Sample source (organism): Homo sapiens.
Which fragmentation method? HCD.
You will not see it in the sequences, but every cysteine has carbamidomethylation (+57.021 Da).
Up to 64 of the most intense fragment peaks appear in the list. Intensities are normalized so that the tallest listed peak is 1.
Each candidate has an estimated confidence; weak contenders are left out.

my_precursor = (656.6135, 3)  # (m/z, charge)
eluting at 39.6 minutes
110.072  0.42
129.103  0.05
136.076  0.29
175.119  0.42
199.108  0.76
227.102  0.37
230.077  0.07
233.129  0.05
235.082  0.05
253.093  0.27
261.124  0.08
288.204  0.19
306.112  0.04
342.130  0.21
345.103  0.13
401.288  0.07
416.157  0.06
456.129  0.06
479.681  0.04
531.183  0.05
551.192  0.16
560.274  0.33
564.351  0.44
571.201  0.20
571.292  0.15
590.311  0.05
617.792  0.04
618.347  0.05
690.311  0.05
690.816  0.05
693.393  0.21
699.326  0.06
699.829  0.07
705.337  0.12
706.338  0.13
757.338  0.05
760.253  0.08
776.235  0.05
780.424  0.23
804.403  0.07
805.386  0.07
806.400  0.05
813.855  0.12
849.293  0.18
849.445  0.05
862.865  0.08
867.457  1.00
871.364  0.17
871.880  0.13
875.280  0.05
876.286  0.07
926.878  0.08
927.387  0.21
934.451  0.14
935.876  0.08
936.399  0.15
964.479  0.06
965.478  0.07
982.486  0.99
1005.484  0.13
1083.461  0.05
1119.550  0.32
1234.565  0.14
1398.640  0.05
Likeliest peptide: PEDNDYDHDSSEYLLR [confident, 99%]
Mods: none; Calculated mass: 1966.8181 Da; Precursor error: +0.3 ppm; Share of listed intensity explained: 81%; Protein match: Voltage-dependent calcium channel gamma-4 subunit (CACNG4, Q9UBN1); Position in protein: 87-102; Organism: Homo sapiens; Residues the ladder does not order: P1-E2, N4-D5
Ions assigned:
110.072  0.42 H immonium
129.103  0.05 unknown
136.076  0.29 Y immonium
175.119  0.42 y1
199.108  0.76 a2
227.102  0.37 b2
230.077  0.07 internal DN
233.129  0.05 unknown
235.082  0.05 unknown
253.093  0.27 internal DH
261.124  0.08 unknown
288.204  0.19 y2
306.112  0.04 unknown
342.130  0.21 b3
345.103  0.13 internal DND
401.288  0.07 y3
416.157  0.06 internal YDH
456.129  0.06 unknown
479.681  0.04 unknown
531.183  0.05 internal DYDH
551.192  0.16 b9^2
560.274  0.33 y9^2
564.351  0.44 y4
571.201  0.20 b5
571.292  0.15 unknown
590.311  0.05 unknown
617.792  0.04 y10^2
618.347  0.05 unknown
690.311  0.05 y11-H2O^2
690.816  0.05 y11-NH3^2
693.393  0.21 y5
699.326  0.06 y11^2
699.829  0.07 y11^2 isotope
705.337  0.12 unknown
706.338  0.13 unknown
757.338  0.05 unknown
760.253  0.08 unknown
776.235  0.05 unknown
780.424  0.23 y6
804.403  0.07 unknown
805.386  0.07 unknown
806.400  0.05 unknown
813.855  0.12 y13^2
849.293  0.18 b7
849.445  0.05 y7-H2O
862.865  0.08 y14-NH3^2
867.457  1.00 y7
871.364  0.17 y14^2
871.880  0.13 unknown
875.280  0.05 unknown
876.286  0.07 unknown
926.878  0.08 y15-H2O^2
927.387  0.21 y15-NH3^2
934.451  0.14 unknown
935.876  0.08 unknown
936.399  0.15 unknown
964.479  0.06 y8-H2O
965.478  0.07 y8-H2O isotope
982.486  0.99 y8
1005.484  0.13 unknown
1083.461  0.05 unknown
1119.550  0.32 y9
1234.565  0.14 y10
1398.640  0.05 unknown